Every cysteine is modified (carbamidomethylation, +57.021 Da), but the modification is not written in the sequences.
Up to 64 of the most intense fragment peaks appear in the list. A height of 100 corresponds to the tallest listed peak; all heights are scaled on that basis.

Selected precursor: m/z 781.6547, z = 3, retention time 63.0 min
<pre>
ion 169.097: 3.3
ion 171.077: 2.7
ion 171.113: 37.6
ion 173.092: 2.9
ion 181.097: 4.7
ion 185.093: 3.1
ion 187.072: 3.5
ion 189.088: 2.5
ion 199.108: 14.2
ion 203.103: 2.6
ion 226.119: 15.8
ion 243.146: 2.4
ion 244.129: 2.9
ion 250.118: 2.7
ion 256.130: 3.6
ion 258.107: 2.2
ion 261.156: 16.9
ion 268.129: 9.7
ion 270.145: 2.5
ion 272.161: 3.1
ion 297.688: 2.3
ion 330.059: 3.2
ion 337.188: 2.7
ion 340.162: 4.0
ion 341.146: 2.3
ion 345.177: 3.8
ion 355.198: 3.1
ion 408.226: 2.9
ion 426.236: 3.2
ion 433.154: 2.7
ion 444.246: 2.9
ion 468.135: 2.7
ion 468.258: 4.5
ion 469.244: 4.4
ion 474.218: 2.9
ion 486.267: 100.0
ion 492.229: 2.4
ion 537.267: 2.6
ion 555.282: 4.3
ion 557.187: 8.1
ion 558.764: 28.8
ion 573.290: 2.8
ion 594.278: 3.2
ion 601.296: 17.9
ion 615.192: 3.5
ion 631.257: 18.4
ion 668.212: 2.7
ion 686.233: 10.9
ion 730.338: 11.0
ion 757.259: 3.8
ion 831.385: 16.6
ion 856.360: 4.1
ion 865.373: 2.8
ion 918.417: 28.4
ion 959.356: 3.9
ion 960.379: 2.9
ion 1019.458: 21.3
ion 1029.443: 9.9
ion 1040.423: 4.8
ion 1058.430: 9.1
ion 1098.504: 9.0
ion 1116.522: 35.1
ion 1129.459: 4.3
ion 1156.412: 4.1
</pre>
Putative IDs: {"VATTAEDS[+79.9663]DGEAPTSTEDPQNK": "98%"}
Modified residues: phosphorylation on S8
Theoretical neutral mass: 2341.9435 Da
Matched intensity: 83%
Bonds covered: 13 of 21
Taxon: Caenorhabditis elegans
Measured neutral mass: 2341.942 Da
Order not shown by the fragments: V1-A2, T4-A5, D7-E11, P19-Q20, N21-K22
Fragment assignments: AP internal at 169.097 | TS-H2O internal at 171.077 | b2+ at 171.113 | AT internal at 173.092 | PT-H2O internal at 181.097 | TT-H2O internal at 185.093 | GE internal at 187.072 | TS internal at 189.088 | PT internal at 199.108 | TT internal at 203.103 | PQ internal at 226.119 | y2-H2O+ at 243.146 | y2-NH3+ at 244.129 | GEA internal at 258.107 | y2+ at 261.156 | APT internal at 270.145 | b3+ at 272.161 | PQN internal at 340.162 | DPQ internal at 341.146 | ATTA internal at 345.177 | b4-H2O+ at 355.198 | b5-H2O+ at 426.236 | b5+ at 444.246 | y4-H2O+ at 468.258 | y4-NH3+ at 469.244 | y4+ at 486.267 | b6-H2O+ at 555.282 | y10++ at 558.764 | b6+ at 573.290 | y11++ at 594.278 | y5+ at 601.296 | PTSTED internal at 631.257 | y6+ at 730.338 | y7+ at 831.385 | y8+ at 918.417 | y9+ at 1019.458 | b11-H3PO4+ at 1058.430 | y10-H2O+ at 1098.504 | y10+ at 1116.522 | b12-H3PO4+ at 1129.459 | b11+ at 1156.412

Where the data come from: Sample organism: Caenorhabditis elegans. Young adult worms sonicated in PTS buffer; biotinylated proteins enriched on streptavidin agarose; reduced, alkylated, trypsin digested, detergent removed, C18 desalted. Recorded for this sample: material: whole animals, neuronal proteins labelled by TurboID; genotype: pkc-1(nj3) loss of function; pan-neuronal TurboID; time: young adult; extract: streptavidin-enriched proteins, phosphopeptides. The proteins had been digested by trypsin. Mass spectrometer Q Exactive HF, fragmentation HCD.